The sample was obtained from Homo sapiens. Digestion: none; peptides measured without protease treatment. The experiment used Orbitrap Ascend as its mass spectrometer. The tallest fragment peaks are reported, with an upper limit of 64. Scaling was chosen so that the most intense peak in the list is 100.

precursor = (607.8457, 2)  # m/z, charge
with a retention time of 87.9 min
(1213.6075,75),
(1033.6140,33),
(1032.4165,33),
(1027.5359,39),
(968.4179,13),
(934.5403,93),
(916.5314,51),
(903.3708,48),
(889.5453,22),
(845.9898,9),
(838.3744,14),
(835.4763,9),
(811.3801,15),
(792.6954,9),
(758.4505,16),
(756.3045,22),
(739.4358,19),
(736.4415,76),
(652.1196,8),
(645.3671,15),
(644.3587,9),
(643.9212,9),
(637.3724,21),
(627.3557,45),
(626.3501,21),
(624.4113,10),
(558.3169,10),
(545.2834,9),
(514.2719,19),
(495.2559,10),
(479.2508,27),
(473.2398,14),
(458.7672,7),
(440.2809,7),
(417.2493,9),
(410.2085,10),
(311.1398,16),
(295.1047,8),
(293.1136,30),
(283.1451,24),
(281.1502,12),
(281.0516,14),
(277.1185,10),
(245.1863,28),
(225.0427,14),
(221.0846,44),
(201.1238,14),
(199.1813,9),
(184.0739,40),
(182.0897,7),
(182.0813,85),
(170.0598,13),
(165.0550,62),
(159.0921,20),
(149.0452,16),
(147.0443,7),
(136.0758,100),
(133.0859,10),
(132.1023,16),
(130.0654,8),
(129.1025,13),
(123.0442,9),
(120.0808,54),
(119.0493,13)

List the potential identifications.
1. YFVKVVPTVY	very high

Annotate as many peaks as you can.
| m/z | ion |
|---|---|
| 120.08 | immonium F |
| 136.08 | immonium Y |
| 182.08 | y1+ |
| 281.15 | y2+ |
| 283.15 | a2+ |
| 311.14 | b2+ |
| 410.21 | b3+ |
| 417.25 | b7++ |
| 458.77 | b8-H2O++ |
| 479.25 | y4+ |
| 637.37 | b5+ |
| 736.44 | b6+ |
| 916.53 | b8-H2O+ |
| 934.54 | b8+ |
| 1033.61 | b9+ |

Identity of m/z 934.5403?
What appears at m/z 934.5403 is b8+, namely the first 8 residues (YFVKVVPT), charge 1+.

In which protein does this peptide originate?
Endoplasmic reticulum-Golgi intermediate compartment protein 3 (ERGIC3, Q9Y282), residues 278 to 287.

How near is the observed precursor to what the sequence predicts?
From the calculated m/z, 607.8446, an error of +1.8 ppm follows.